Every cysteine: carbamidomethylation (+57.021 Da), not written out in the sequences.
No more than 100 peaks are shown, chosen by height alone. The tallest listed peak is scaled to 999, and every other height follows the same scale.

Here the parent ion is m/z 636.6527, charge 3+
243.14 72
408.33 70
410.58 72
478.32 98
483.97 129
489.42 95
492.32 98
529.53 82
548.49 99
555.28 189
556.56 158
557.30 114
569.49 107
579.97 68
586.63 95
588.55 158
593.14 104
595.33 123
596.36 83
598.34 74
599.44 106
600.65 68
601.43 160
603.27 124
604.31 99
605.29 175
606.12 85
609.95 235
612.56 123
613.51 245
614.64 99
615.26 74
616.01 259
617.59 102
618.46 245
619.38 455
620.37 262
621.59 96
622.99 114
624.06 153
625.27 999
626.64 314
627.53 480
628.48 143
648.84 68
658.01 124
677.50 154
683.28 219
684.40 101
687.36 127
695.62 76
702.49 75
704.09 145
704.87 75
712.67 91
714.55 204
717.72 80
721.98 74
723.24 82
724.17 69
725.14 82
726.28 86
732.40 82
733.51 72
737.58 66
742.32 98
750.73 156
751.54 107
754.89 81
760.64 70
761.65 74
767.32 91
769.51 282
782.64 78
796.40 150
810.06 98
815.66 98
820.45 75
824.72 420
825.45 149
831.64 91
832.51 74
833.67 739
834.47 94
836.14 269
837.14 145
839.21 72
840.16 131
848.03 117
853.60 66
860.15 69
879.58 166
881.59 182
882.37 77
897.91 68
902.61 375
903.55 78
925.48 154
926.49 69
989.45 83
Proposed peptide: NQQLQHAYELQFFNK - 99%
PTMs: none
Monoisotopic mass: 1906.9326 Da
Error: +1.9 ppm
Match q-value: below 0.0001
Fragment assignments: 408.33 -> y3 +FNK; 555.28 -> y4 +F; 683.28 -> y5 +Q; 796.40 -> y6 +L; 925.48 -> y7 +E; 648.84 -> y10++ +HAY; 769.51 -> y12++ +LQ; 833.67 -> y13++ +Q; 820.45 -> b7; 492.32 -> b8++ +Y; 613.51 -> b10++ +EL; 677.50 -> b11++ +Q; 824.72 -> b13++ +FF; 881.59 -> b14++ +N; 684.40 -> y5 isotope; 926.49 -> y7 isotope

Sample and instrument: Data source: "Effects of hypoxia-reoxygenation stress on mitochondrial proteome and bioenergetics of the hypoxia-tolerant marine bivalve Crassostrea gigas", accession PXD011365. Sample from Magallana gigas. Proteolytic enzyme: trypsin. Fragmentation technique: CID. Fragment m/z values are accurate only to about 0.5.